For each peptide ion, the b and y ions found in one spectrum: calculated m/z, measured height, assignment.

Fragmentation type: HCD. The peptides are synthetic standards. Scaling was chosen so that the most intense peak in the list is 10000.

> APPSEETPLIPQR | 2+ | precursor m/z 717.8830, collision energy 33
169.097		1848 <b2>
175.119		2067 <y1>
266.150		284 <b3>
303.178		176 <y2>
400.230		2820 <y3>
482.225		214 <b5>
513.314		372 <y4>
633.838		878 <y11++>
682.364		6680 <y12++>
712.315		208 <b7>
723.451		2651 <y6>
824.499		1105 <y7>
953.541		1479 <y8>
1035.536		264 <b10>
1082.584		952 <y9>
1169.616		1644 <y10>
1266.669		10000 <y11>

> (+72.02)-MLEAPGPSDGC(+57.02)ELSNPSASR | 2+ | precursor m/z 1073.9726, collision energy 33
175.119		10000 <y1>
262.151		1808 <y2>
517.273		9673 <y5>
718.348		4780 <y7>
767.334		2524 <y15++>
831.432		3086 <y8>
960.474		3345 <y9>

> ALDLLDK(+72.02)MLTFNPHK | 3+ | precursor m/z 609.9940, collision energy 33
147.113		702 <y1>
185.128		8989 <b2>
284.172		2693 <y2>
300.155		5732 <b3>
321.672		126 <y5++>
372.195		281 <y6++>
381.224		8979 <y3>
413.239		925 <b4>
428.737		146 <y7++>
495.267		2173 <y4>
526.324		357 <b5>
594.316		1067 <y9++>
641.350		339 <b6>
642.336		3953 <y5>
651.829		1136 <y10++>
708.371		1335 <y11++>
743.383		10000 <y6>
764.913		432 <y12++>
822.427		700 <y13++>
841.467		319 <b7>
856.468		8555 <y7>
972.507		227 <b8>
987.508		8027 <y8>
1187.624		2272 <y9>
1302.651		3992 <y10>
1415.735		750 <y11>

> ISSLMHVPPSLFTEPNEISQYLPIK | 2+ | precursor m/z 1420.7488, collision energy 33
147.113		834 <y1>
260.197		837 <y2>
357.250		3086 <y3>
401.239		586 <b4>
470.334		995 <y4>
669.339		10000 <b6>
768.407		6704 <b7>
1037.049		2410 <y18++>
1301.710		2156 <y11>
1539.788		1251 <b14>
1976.037		624 <y17>

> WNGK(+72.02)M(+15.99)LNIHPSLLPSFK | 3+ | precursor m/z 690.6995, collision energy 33
147.113		3372 <y1>
294.181		2693 <y2>
301.130		1880 <b2>
358.151		558 <b3>
381.213		917 <y3>
478.266		10000 <y4>
513.293		644 <y9++>
569.835		596 <y10++>
591.350		859 <y5>
704.434		628 <y6>
756.916		2013 <y13++>
791.466		936 <y7>
888.519		9185 <y8>
942.506		634 <y16++>
1025.578		1960 <y9>
1252.705		833 <y11>
1365.789		743 <y12>

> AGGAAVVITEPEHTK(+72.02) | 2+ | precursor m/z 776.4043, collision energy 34
110.071		8242 <immonium H>
129.066		674 <b2>
186.087		3359 <b3>
257.124		5073 <b4>
328.162		9004 <b5>
427.230		5430 <b6>
526.298		1843 <b7>
812.378		1576 <y6>
913.426		5552 <y7>
1026.510		8525 <y8>
1125.579		10000 <y9>
1224.647		3445 <y10>
1295.684		1711 <y11>

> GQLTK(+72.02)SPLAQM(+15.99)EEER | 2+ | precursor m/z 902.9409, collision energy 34
175.119		4436 <y1>
186.087		10000 <b2>
400.219		1733 <b4>
908.378		6548 <y7>
1118.515		9429 <y9>
1205.547		5967 <y10>
1506.710		1908 <y12>

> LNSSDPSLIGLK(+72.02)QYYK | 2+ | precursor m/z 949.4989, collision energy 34
147.113		2361 <y1>
228.134		6167 <b2>
310.176		2605 <y2>
315.166		4438 <b3>
473.239		2484 <y3>
601.298		2642 <y4>
801.414		5073 <y5>
971.520		10000 <y7>
1084.604		5459 <y8>
1197.688		1356 <y9>
1284.720		1155 <y10>
1381.773		6255 <y11>

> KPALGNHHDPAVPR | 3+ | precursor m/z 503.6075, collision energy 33
175.119		332 <y1>
226.155		259 <b2>
270.169		350 <y5++>
272.172		938 <y2>
297.192		76 <b3>
371.240		232 <y3>
396.212		762 <y7++>
410.276		137 <b4>
428.233		127 <b8++>
442.277		301 <y4>
464.741		437 <y8++>
485.746		836 <b9++>
521.763		70 <y9++>
539.330		10000 <y5>
550.273		503 <y10++>
569.791		82 <b11++>
581.341		157 <b6>
606.815		1025 <y11++>
642.334		1371 <y12++>
654.357		1302 <y6>
690.860		3027 <y13++>
718.399		889 <b7>
791.416		952 <y7>
928.475		303 <y8>
970.485		68 <b9>
1042.518		57 <y9>
1099.539		255 <y10>
1212.623		74 <y11>